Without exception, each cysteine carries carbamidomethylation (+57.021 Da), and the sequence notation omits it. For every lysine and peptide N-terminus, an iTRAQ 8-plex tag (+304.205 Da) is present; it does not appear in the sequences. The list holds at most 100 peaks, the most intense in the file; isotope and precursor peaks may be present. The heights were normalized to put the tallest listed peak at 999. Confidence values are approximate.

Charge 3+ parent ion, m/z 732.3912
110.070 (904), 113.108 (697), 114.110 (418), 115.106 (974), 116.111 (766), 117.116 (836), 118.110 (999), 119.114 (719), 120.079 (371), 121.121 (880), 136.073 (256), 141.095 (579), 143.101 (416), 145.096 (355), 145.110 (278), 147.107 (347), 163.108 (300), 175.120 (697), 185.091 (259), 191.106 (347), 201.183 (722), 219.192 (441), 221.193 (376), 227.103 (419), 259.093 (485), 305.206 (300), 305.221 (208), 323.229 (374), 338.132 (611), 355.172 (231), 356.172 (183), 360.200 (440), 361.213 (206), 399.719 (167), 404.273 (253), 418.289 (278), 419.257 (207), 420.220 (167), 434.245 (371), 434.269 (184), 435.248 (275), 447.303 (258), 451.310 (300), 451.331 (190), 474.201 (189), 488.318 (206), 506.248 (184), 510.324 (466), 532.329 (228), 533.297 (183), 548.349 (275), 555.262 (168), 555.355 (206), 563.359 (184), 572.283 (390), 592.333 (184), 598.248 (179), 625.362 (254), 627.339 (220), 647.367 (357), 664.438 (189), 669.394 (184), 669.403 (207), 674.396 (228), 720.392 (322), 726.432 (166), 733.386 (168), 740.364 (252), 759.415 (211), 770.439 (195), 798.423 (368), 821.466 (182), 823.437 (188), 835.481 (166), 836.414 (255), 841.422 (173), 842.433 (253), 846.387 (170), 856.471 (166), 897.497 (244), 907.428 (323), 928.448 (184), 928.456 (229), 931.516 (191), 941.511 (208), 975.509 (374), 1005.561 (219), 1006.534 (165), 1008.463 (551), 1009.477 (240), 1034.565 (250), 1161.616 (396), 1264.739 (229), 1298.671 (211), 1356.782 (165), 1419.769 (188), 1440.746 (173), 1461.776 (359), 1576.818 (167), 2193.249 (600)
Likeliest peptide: IHNEVHWVNSVVSNTR
Certainty: fairly confident
PTMs: only the fixed ones
Calculated monoisotopic mass: 2194.1550 Da
Share of listed intensity explained: 33%
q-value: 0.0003
Order not fixed by the main ion series: V8-T15
Annotated peaks:
| m/z | ion |
|---|---|
| 175.120 | y1 |
| 975.509 | y9 |
| 1161.616 | y10 |
| 1298.671 | y11 |
| 418.289 | b1 |
| 555.355 | b2 |
| 669.394 | b3 |
| 798.423 | b4 |
| 399.719 | b4 2+ |
| 897.497 | b5 |
| 1034.565 | b6 |
| 770.439 | a4 |
| 110.070 | immonium H |
| 113.108 | reporter ion |
| 114.110 | reporter ion |
| 115.106 | reporter ion |
| 116.111 | reporter ion |
| 117.116 | reporter ion |
| 118.110 | reporter ion |
| 119.114 | reporter ion |
| 121.121 | reporter ion |

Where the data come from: The sample was prepared from Arachis hypogaea. Sample conditions: run type: fraction series; material: shell; extract: high-pH reversed-phase peptide fraction; itraq channels: mixed treatment conditions. Protease: trypsin. Data acquired on TripleTOF 5600.